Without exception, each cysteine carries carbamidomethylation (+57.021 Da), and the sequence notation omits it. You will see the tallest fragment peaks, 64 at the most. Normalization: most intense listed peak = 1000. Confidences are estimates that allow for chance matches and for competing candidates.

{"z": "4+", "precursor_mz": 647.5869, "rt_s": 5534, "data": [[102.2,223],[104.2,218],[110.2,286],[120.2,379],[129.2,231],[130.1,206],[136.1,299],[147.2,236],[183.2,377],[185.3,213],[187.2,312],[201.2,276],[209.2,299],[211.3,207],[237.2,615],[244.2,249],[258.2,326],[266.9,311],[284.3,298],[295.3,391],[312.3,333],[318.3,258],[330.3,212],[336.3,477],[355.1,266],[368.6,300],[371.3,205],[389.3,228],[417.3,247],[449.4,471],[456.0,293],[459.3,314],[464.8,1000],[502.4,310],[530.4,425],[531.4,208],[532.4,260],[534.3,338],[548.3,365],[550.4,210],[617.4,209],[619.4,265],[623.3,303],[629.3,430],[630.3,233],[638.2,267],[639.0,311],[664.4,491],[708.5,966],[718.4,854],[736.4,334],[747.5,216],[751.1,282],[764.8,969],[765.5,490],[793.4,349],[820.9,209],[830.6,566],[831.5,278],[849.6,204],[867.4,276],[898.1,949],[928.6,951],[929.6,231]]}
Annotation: 147.2 y1 | 389.3 y3 | 502.4 y4 | 617.4 y5 | 718.4 y6 | 831.5 y7 | 928.6 y8 | 464.8 y8²⁺ | 530.4 y9²⁺ | 849.6 y14²⁺ | 898.1 y15²⁺ | 237.2 b2 | 336.3 b3 | 449.4 b4 | 550.4 b5 | 664.4 b7 | 793.4 b8 | 708.5 b13²⁺ | 764.8 b14²⁺ | 830.6 b15²⁺ | 129.2 y1-H2O | 371.3 y3-H2O | 532.4 b5-H2O | 209.2 a2 | 104.2 immonium M | 929.6 y8 iso1
Candidate: HVVITGGEPCIHDLMPLTDLLEK 0.99
Modifications: only the fixed ones; Monoisotopic mass: 2586.3186 Da; Matched intensity: 52%; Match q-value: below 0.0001; Precursor neutral mass: 2586.318 Da

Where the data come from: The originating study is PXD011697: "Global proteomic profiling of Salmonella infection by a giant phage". Sample conditions: organism: Salmonella enterica serovar Typhimurium; material: cells; medium: M9CA medium with glucose. Enzyme used for proteolysis: trypsin. Analysis was carried out on Orbitrap Fusion Lumos. Low-resolution MS/MS; allow 0.5 m/z on fragment masses.